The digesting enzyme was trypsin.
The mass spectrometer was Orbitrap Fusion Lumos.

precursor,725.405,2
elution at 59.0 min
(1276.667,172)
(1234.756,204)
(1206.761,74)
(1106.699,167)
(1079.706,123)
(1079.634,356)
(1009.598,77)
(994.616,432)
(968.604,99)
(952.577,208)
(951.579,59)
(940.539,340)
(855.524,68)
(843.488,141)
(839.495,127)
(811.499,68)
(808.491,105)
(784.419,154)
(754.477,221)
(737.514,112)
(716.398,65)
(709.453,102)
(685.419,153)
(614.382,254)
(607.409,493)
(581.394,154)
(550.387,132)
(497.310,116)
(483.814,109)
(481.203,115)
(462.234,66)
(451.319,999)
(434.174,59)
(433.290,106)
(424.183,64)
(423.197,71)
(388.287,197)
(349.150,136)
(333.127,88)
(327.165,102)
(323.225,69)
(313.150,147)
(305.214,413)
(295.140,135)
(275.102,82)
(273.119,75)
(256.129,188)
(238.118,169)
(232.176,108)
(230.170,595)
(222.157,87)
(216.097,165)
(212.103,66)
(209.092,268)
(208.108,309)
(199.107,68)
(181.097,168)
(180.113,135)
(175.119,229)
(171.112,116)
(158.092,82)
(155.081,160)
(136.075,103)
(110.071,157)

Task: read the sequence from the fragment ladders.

The precursor ion at m/z 725.405 carries charge 2+, so its neutral mass is 1448.795 Da.

In the y series, reading runs from the C-terminus and begins at water plus a proton (19.018):
y1 451.319: +432.301 = K(+304.21)
y2 550.387: +99.068 = V
y3 607.409: +57.022 = G
y4 754.477: +147.068 = F
y5 855.524: +101.047 = T
y6 952.577: +97.053 = P
y7 1009.598: +57.021 = G
From the last y ion up to MH+: 440.20 = a stretch of undetermined residues

Result: [440.20]GPTFGVK[TMTpro], incomplete where a mass is shown.

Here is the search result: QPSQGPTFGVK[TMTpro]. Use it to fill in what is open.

Gap 440.20 -> QPSQ (440.202)
Peptide mass: 1448.795 Da (calculated).

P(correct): 0.99
Explained peaks: 208.108 b2-H2O | 209.092 b2-NH3 | 238.118 internal-GPT-H2O | 256.129 internal-GPT | 273.119 internal-SQG | 295.140 b3-H2O | 305.214 whole tag | 313.150 b3 | 423.197 b4-H2O | 424.183 b4-NH3 | 451.319 y1 | 481.203 b5-NH3 | 550.387 y2 | 607.409 y3 | 716.398 precursor-H2O^2+ | 754.477 y4 | 855.524 y5 | 952.577 y6 | 1009.598 y7